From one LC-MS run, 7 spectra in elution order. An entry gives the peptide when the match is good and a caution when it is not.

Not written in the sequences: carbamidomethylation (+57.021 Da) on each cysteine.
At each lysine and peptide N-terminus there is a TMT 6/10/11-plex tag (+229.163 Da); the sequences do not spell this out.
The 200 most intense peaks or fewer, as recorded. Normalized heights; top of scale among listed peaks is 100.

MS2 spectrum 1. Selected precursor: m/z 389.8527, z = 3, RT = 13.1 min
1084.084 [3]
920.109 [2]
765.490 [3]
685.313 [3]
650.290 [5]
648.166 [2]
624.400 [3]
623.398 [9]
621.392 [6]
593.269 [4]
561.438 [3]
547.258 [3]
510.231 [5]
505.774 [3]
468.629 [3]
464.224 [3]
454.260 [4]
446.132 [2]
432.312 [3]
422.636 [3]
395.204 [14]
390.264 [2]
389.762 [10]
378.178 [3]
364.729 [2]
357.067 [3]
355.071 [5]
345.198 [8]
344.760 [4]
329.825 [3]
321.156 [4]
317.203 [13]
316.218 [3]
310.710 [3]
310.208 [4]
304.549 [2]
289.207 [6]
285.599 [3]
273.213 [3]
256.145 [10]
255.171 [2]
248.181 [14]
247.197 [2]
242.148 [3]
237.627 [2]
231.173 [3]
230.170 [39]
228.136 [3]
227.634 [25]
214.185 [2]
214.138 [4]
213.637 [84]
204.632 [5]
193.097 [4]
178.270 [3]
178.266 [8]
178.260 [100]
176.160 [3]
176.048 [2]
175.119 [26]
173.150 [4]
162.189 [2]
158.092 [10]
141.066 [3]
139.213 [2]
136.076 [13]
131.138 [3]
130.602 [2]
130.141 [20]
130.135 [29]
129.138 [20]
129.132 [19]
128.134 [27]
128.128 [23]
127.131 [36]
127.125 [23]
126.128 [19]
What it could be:
* SHGM[+15.9949]DGYR: 85%
* something unlisted: 15%
Cleavages seen: 6 of 7; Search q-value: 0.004; Measured neutral mass: 1166.536 Da; Residues the ladder does not order: G6-Y7
Peak annotations:
- 126.128: reporter
- 127.125: reporter
- 127.131: reporter
- 128.128: reporter
- 128.134: reporter
- 129.132: reporter
- 129.138: reporter
- 130.135: reporter
- 130.141: reporter
- 131.138: reporter
- 136.076: Imm-Y
- 158.092: y(1)-NH3
- 175.119: y(1)
- 227.634: b(2)^2
- 228.136: b(2)^2+i
- 230.170: tag ion
- 231.173: tag ion+i
- 256.145: b(3)^2
- 289.207: a(1)
- 317.203: b(1)
- 321.156: y(2)-NH3
- 378.178: y(3)-NH3
- 395.204: y(3)
- 454.260: b(2)
- 510.231: y(4)
- 593.269: y(5)-CH4SO
- 650.290: y(6)-CH4SO

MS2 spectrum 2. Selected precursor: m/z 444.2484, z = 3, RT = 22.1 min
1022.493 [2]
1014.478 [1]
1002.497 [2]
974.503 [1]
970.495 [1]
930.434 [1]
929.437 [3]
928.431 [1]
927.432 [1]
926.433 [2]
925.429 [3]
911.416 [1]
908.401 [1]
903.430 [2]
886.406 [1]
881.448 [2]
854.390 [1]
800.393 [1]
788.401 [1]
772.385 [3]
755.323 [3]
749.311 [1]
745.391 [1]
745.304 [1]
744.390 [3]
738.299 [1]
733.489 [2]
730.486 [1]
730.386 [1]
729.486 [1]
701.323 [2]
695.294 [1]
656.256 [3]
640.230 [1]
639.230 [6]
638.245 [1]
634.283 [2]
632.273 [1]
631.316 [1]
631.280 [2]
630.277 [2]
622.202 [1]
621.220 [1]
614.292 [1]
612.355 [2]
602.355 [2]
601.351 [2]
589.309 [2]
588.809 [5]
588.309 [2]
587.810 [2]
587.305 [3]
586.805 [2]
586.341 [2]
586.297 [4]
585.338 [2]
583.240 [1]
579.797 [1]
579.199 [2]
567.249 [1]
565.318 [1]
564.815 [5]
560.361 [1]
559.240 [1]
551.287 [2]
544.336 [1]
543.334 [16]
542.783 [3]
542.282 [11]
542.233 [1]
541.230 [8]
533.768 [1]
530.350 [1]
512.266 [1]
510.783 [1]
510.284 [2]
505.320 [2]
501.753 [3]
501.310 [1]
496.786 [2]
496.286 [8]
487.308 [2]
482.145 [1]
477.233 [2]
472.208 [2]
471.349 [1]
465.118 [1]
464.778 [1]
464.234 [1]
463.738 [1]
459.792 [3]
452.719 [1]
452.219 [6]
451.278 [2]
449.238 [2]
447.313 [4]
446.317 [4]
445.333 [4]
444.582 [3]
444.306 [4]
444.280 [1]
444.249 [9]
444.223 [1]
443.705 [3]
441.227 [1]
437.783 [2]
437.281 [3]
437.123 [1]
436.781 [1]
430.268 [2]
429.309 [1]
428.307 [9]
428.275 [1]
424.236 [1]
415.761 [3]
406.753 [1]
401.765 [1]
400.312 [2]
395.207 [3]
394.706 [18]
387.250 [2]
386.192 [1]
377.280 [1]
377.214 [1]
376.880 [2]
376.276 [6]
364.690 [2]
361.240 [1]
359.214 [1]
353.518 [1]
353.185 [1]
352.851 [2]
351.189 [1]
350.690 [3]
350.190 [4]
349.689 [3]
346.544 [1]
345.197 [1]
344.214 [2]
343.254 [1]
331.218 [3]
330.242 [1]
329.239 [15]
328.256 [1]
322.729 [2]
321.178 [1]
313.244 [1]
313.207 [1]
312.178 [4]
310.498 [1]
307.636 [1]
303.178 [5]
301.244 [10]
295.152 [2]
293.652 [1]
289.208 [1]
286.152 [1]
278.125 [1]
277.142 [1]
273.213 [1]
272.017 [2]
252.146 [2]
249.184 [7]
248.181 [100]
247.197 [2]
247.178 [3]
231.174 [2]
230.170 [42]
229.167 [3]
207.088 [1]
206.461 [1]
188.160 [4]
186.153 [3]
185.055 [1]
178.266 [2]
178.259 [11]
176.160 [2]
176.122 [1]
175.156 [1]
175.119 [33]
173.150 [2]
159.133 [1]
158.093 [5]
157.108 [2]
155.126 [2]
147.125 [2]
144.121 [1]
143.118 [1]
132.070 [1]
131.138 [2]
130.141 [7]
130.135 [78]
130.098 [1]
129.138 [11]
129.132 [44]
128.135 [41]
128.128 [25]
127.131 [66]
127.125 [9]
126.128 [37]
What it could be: no reliable match
Measured neutral mass: 1329.723 Da

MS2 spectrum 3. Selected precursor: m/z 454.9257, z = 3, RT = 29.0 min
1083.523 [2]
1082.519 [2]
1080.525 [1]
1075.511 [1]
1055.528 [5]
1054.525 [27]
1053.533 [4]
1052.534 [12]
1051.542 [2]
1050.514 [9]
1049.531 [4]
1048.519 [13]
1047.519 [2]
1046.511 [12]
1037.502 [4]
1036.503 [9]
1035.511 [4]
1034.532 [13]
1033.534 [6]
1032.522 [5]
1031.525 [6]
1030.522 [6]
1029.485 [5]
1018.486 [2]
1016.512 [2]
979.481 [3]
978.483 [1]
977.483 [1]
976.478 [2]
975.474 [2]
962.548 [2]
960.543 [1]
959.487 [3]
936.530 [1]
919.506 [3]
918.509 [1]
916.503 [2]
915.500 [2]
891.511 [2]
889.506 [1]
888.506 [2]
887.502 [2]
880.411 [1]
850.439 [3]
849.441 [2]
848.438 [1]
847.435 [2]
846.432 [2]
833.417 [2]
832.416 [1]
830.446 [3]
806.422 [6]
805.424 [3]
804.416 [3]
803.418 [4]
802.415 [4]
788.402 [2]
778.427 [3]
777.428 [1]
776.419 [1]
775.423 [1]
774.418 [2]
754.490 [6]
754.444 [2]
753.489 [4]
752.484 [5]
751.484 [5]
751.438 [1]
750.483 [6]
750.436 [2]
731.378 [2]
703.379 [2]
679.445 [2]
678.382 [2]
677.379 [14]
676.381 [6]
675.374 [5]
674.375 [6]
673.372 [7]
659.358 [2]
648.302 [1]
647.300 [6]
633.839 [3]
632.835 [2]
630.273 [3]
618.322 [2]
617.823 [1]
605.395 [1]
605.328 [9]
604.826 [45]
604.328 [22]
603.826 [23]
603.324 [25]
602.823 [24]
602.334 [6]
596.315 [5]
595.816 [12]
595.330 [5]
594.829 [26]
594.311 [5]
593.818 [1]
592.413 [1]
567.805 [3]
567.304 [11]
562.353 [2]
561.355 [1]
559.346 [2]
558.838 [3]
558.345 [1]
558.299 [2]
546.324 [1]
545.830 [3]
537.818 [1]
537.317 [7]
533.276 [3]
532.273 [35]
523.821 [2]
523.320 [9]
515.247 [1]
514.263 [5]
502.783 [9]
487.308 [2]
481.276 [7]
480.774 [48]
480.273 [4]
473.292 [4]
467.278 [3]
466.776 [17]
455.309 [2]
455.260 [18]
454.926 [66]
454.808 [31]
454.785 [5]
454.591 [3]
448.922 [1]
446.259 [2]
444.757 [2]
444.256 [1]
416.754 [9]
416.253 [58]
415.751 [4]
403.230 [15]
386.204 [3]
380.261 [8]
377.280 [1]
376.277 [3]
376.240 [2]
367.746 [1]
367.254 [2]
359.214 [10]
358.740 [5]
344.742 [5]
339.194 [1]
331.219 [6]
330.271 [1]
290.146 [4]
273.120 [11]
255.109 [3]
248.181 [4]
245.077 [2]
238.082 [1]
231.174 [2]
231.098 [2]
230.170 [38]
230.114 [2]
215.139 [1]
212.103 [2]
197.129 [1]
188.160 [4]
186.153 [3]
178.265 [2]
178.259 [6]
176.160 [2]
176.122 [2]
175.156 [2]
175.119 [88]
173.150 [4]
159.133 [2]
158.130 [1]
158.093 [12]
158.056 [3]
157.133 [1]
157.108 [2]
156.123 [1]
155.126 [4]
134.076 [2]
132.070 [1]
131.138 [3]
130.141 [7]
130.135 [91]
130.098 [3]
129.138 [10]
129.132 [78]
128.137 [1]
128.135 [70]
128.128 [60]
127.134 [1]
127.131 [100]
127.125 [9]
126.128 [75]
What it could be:
* EKDELDR: 95%
Cleavages seen: 6 of 6; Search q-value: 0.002; Measured neutral mass: 1361.755 Da; Residues the ladder does not order: none
Peak annotations:
- 126.128: reporter
- 127.125: reporter
- 127.131: reporter
- 127.134: reporter
- 128.128: reporter
- 128.135: reporter
- 128.137: reporter
- 129.132: reporter
- 129.138: reporter
- 130.135: reporter
- 130.141: reporter
- 131.138: reporter
- 157.108: y(1)-H2O
- 158.093: y(1)-NH3
- 175.119: y(1)
- 176.122: y(1)+i
- 230.170: tag ion
- 231.174: tag ion+i
- 245.077: int DE
- 273.120: y(2)-NH3
- 290.146: y(2)
- 331.219: a(1)
- 358.740: b(2)^2
- 359.214: b(1)
- 386.204: y(3)-NH3
- 403.230: y(3)
- 416.253: b(3)^2
- 416.754: b(3)^2+i
- 448.922: precursor-H2O^3
- 454.926: precursor^3
- 455.260: precursor^3+i
- 473.292: int KD
- 480.774: b(4)^2
- 481.276: b(4)^2+i
- 502.783: y(6)^2
- 514.263: y(4)-H2O
- 515.247: y(4)-NH3
- 532.273: y(4)
- 533.276: y(4)+i
- 537.317: b(5)^2
- 537.818: b(5)^2+i
- 594.829: b(6)^2
- 595.330: b(6)^2+i
- 602.334: int KDE
- 630.273: y(5)-NH3
- 647.300: y(5)
- 648.302: y(5)+i
- 960.543: b(4)

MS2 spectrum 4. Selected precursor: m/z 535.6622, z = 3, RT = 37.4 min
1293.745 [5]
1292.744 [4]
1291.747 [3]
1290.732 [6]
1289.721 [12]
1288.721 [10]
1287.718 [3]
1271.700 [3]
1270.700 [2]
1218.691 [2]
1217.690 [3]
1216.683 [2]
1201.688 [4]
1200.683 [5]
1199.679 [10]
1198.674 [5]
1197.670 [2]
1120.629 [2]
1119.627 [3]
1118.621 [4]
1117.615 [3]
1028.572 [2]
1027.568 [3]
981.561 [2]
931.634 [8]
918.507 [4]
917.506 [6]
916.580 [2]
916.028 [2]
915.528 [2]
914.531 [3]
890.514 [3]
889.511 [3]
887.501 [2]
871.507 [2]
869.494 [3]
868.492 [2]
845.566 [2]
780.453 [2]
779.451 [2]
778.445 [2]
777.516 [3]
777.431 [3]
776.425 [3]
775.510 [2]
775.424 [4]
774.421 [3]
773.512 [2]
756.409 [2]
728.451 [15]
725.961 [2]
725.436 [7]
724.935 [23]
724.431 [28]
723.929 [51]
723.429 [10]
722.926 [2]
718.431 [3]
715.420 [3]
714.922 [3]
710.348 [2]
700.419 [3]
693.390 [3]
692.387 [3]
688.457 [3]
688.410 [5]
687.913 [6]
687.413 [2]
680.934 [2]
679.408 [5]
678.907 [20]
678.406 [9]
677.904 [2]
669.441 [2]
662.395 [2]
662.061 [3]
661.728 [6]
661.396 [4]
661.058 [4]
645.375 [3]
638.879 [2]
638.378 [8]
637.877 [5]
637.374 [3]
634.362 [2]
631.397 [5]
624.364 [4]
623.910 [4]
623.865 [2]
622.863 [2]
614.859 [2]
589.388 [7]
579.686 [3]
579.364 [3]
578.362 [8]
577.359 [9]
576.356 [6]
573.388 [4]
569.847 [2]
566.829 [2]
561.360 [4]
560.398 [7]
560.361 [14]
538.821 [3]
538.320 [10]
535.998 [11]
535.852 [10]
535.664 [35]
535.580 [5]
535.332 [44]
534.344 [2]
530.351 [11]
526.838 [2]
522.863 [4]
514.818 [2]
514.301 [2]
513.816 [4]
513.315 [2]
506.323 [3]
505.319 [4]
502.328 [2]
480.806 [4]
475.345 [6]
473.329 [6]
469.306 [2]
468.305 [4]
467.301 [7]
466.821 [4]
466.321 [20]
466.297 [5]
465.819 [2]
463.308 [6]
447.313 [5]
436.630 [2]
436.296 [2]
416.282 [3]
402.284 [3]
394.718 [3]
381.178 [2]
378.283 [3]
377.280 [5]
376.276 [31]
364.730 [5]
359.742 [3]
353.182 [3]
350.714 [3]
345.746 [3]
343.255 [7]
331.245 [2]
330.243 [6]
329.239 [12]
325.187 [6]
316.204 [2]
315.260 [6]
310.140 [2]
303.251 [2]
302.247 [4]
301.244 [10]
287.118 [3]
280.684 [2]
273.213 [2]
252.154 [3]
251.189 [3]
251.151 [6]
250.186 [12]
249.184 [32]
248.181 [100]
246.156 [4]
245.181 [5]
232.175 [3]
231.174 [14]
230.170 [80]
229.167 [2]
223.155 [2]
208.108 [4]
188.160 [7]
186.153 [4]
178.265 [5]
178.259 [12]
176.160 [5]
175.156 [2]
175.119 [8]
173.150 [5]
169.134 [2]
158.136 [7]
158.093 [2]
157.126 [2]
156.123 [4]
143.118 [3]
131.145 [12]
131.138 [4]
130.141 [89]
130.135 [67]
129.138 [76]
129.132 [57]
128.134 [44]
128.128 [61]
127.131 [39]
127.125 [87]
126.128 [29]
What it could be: no reliable match
Measured neutral mass: 1603.965 Da

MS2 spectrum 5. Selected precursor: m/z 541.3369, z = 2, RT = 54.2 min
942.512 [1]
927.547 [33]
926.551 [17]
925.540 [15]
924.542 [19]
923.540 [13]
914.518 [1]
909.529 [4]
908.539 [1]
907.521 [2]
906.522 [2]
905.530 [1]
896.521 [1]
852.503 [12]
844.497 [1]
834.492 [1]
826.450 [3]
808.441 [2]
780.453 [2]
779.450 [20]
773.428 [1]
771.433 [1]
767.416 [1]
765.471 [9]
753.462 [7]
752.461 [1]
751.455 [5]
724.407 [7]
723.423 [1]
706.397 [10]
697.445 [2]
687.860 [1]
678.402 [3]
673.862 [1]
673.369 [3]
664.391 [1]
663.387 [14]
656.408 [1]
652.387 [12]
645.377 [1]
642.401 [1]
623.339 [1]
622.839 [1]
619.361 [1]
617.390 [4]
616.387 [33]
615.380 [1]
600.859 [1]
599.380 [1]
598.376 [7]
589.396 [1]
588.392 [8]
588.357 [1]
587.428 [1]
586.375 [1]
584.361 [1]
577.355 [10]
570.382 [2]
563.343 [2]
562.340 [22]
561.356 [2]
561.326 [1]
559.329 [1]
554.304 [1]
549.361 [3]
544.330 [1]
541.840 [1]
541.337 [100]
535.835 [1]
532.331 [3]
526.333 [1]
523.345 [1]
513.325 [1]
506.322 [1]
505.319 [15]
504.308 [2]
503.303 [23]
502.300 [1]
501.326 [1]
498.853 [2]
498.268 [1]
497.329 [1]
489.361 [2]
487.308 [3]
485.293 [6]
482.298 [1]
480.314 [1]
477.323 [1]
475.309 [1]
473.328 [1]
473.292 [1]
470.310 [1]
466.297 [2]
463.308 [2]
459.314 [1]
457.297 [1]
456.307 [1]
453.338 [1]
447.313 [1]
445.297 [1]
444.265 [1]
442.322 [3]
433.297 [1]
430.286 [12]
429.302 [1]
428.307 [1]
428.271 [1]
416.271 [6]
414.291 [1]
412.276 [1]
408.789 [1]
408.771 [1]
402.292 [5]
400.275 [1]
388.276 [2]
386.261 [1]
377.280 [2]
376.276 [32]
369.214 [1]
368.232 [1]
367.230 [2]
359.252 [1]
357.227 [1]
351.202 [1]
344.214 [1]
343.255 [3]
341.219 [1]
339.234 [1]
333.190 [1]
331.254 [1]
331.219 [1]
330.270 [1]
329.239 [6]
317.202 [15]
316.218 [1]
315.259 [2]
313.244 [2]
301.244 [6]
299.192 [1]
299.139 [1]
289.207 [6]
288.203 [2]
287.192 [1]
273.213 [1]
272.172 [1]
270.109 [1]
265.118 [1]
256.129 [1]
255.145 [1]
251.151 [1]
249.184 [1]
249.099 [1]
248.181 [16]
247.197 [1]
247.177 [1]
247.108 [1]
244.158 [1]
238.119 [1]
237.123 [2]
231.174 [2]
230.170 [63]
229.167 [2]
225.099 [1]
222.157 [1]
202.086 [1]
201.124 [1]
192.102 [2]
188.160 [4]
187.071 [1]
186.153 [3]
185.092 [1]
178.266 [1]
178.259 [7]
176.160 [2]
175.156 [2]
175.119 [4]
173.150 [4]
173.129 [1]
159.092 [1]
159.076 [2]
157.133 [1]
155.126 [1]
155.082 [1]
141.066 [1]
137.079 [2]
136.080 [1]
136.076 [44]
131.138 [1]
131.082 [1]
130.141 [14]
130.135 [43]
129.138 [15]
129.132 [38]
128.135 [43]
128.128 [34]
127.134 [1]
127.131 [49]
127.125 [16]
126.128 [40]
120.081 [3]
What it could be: unidentified
Measured neutral mass: 1080.659 Da

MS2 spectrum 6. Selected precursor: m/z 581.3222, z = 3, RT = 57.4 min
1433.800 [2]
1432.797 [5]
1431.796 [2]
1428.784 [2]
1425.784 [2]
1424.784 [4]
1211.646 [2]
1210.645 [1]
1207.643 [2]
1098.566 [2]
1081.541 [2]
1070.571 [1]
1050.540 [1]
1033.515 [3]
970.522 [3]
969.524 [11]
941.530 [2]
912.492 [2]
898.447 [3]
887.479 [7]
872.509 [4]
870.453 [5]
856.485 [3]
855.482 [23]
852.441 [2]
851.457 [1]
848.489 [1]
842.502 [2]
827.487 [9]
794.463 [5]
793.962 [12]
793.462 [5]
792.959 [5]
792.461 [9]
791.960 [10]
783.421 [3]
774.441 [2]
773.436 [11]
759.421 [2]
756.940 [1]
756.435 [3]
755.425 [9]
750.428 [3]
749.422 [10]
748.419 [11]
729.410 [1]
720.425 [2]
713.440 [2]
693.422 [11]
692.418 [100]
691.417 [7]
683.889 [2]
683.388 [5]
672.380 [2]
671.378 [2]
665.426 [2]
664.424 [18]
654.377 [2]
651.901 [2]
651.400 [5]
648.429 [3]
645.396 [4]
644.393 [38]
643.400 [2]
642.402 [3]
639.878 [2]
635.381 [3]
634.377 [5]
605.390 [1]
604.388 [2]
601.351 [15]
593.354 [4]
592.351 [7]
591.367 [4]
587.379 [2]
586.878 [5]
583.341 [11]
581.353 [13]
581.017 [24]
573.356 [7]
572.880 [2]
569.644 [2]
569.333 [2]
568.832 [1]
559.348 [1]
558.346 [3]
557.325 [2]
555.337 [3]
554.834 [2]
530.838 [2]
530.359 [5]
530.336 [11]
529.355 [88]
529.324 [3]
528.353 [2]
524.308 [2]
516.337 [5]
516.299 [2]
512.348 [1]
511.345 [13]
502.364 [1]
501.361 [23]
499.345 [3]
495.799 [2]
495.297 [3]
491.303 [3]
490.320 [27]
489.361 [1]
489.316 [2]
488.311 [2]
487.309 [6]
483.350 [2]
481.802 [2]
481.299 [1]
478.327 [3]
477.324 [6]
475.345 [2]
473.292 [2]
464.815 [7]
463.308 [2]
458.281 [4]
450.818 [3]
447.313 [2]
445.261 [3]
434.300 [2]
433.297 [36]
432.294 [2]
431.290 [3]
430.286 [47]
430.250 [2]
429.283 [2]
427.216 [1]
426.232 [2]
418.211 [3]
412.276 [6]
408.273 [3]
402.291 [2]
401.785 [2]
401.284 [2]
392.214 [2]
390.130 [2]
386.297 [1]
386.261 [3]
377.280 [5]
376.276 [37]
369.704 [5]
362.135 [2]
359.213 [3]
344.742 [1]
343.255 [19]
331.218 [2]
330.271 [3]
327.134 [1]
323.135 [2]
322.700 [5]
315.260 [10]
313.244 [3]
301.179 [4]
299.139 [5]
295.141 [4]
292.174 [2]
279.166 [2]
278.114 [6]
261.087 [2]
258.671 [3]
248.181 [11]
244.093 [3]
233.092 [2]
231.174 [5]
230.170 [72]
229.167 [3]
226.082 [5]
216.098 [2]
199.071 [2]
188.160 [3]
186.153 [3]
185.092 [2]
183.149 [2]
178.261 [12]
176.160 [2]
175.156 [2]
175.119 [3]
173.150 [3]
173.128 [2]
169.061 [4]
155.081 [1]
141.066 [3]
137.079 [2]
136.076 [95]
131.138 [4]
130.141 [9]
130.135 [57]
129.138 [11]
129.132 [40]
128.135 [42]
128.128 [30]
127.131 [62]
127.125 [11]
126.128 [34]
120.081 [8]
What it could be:
* QASRSISEPPRER: 40%
* something unlisted: 60%
Measured neutral mass: 1740.945 Da
Peak annotations:
- 126.128: reporter
- 127.125: reporter
- 127.131: reporter
- 128.128: reporter
- 128.135: reporter
- 129.132: reporter
- 129.138: reporter
- 130.135: reporter
- 130.141: reporter
- 131.138: reporter
- 175.119: y(1)
- 279.166: y(4)^2
- 392.214: y(6)^2
- 401.284: a(2)
- 427.216: y(7)-NH3^2
- 516.299: b(3)
- 557.325: y(4)
- 654.377: y(5)
- 783.421: y(6)
- 852.441: y(7)-H2O
- 855.482: b(6)-NH3
- 856.485: b(6)-NH3+i
- 870.453: y(7)
- 872.509: b(6)
- 941.530: b(7)-H2O
- 1070.571: y(9)

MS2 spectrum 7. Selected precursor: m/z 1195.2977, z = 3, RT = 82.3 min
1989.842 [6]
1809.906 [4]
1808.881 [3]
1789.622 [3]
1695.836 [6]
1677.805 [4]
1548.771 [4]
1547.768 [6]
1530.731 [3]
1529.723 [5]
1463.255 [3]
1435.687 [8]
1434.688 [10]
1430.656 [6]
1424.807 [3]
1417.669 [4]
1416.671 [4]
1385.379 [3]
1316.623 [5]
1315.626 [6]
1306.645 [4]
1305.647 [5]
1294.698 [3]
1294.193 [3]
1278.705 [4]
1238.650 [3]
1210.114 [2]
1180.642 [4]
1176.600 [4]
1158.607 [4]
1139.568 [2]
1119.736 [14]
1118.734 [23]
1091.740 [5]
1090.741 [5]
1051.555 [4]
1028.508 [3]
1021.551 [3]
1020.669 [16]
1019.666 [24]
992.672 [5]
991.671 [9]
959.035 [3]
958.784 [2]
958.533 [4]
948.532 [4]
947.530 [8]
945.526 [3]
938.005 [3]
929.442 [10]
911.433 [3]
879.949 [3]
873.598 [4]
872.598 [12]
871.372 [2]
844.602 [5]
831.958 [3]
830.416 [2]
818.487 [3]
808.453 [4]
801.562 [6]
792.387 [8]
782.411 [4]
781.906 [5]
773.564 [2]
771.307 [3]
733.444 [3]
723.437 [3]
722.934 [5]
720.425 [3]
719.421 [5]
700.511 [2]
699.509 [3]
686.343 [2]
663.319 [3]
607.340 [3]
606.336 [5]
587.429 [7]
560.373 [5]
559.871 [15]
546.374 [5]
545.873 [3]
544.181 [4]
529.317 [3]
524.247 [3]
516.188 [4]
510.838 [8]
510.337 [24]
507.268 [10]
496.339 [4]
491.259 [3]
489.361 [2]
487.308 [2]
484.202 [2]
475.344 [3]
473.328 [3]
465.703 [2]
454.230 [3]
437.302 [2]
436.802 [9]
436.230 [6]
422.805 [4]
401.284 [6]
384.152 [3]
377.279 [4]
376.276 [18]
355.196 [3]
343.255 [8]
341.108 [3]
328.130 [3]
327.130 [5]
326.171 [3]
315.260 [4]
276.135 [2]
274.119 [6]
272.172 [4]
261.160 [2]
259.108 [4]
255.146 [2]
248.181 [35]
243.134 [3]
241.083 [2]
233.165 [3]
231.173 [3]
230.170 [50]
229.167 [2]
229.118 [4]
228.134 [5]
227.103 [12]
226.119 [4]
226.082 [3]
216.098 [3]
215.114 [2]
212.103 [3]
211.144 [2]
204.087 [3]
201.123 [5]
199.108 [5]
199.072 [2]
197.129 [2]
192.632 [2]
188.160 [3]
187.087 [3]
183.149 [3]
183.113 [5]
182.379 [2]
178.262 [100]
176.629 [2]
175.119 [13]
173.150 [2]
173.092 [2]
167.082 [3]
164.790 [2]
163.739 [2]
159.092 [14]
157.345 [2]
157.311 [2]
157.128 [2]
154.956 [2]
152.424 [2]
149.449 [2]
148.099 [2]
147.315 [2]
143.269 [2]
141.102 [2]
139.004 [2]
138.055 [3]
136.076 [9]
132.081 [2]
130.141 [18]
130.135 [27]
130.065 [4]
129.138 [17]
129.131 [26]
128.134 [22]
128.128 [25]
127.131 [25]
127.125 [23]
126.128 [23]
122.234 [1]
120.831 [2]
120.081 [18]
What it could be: no peptide assigned
Measured neutral mass: 3582.871 Da
Several fragments fit a peptide of similar m/z: KITAFVPNDGCLNFIEENDEVLVAGFGR/3 at m/z 1194.96, with y(1) 175.119, y(4) 436.230, y(5) 507.268, y(6) 606.336, b(2) 700.511, y(7) 719.421, b(3) 801.562, y(8) 818.487, b(4) 872.598, y(9) 947.530, b(5) 1019.666, b(6) 1118.734, y(11) 1176.600, y(12) 1305.647, y(13) 1434.688, y(14) 1547.768, y(16) 1808.881

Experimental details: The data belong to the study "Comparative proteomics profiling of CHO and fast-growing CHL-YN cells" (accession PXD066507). This one is from Cricetulus griseus. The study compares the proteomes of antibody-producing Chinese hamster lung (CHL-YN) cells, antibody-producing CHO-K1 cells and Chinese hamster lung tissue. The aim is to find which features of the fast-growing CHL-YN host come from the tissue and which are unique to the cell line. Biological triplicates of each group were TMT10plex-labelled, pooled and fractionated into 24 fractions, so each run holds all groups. Conditions of this sample: tmt channels: CHO-K1-IgG cells, CHL-YN-IgG cells, lung tissue (triplicates); fraction: 12. The sample was digested using trypsin. Fragmentation: HCD; instrument: Orbitrap Fusion Lumos.